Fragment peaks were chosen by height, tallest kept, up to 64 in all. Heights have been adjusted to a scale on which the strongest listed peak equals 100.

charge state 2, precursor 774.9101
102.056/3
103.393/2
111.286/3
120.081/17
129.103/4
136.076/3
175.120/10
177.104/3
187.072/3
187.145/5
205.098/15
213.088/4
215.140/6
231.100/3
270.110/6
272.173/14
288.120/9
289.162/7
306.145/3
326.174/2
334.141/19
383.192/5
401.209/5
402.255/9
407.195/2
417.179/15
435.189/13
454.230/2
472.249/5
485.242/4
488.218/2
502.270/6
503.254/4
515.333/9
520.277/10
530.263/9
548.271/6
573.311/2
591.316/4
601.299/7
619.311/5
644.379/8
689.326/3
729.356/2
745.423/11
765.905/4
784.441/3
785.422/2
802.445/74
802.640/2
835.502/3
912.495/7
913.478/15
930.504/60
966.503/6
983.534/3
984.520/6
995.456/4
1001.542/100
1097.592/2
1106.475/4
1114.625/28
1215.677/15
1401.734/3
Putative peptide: FGETLAQGTEILNR
Match confidence: high, 99%
Modified residues: none
Monoisotopic mass: 1547.7944 Da
Precursor mass error: +7.3 ppm
Cleavages seen: 12 of 13
Peak identities: 175.120 y1 +R, 289.162 y2 +N, 515.333 y4 +IL, 644.379 y5 +E, 745.423 y6 +T, 802.445 y7 +G, 930.504 y8 +Q, 1001.542 y9 +A, 1114.625 y10 +L, 1215.677 y11 +T, 1401.734 y13 +GE, 205.098 b2 +FG, 334.141 b3 +E, 435.189 b4 +T, 548.271 b5 +L, 619.311 b6 +A, 784.441 y7-H2O, 785.422 y7-NH3, 912.495 y8-H2O, 913.478 y8-NH3, 983.534 y9-H2O, 984.520 y9-NH3, 1097.592 y10-NH3, 417.179 b4-H2O, 530.263 b5-H2O, 601.299 b6-H2O, 729.356 b7-H2O, 177.104 a2, 306.145 a3, 407.195 a4, 520.277 a5, 591.316 a6, 765.905 precursor-H2O++, 187.072 int(GE), 187.145 int(TL-CO), 213.088 int(ET-H2O), 215.140 int(TL), 231.100 int(ET), 270.110 int(GET-H2O), 288.120 int(GET), 102.056 imm. E, 120.081 imm. F

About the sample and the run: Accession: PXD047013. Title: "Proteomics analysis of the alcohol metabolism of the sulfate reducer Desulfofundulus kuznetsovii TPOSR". Taxonomy: Desulfofundulus sp. TPOSR. Experimental condition: strain: TPOSR (DSM 110707); genome: GCF_011393055.1; material: cells; treatment: lactate (20 mM) as electron donor; time: mid-exponential phase. Cleaved with trypsin. Acquisition: HCD on Orbitrap Exploris 480.